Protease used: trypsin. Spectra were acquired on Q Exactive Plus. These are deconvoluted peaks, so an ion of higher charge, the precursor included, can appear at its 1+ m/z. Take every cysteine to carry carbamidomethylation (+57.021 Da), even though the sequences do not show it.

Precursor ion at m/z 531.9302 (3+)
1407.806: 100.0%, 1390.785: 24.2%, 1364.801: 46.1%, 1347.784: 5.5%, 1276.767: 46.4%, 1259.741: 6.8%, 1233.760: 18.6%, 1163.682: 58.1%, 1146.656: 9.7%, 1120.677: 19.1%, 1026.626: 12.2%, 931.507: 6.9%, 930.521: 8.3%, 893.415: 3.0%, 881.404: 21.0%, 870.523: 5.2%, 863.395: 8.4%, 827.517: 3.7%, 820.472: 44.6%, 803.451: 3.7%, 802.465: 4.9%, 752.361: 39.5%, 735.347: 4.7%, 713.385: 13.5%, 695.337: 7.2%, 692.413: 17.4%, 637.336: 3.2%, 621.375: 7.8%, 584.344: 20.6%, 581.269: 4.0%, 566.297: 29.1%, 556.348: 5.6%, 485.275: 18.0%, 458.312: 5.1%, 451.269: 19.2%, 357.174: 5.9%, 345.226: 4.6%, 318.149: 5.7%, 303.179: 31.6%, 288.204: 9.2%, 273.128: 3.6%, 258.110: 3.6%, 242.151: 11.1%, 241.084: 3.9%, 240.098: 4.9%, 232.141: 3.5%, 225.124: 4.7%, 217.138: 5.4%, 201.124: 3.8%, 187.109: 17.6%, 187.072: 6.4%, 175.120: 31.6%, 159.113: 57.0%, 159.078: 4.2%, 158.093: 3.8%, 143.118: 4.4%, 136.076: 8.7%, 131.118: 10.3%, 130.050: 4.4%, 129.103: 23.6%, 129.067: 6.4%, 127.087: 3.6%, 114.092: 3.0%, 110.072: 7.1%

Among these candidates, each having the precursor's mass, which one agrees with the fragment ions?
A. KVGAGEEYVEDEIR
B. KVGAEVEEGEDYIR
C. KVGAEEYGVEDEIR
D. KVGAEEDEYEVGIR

Select B (KVGAEVEEGEDYIR).

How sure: confident
Assignments: 175.120 -> y1, 288.204 -> y2, 451.269 -> y3, 566.297 -> y4, 695.337 -> y5, 752.361 -> y6, 881.404 -> y7, 485.275 -> b5, 584.344 -> b6, 713.385 -> b7, 158.093 -> y1-NH3, 863.395 -> y7-H2O, 556.348 -> a6, 240.098 -> int GAE-H2O, 258.110 -> int GAE, 136.076 -> imm Y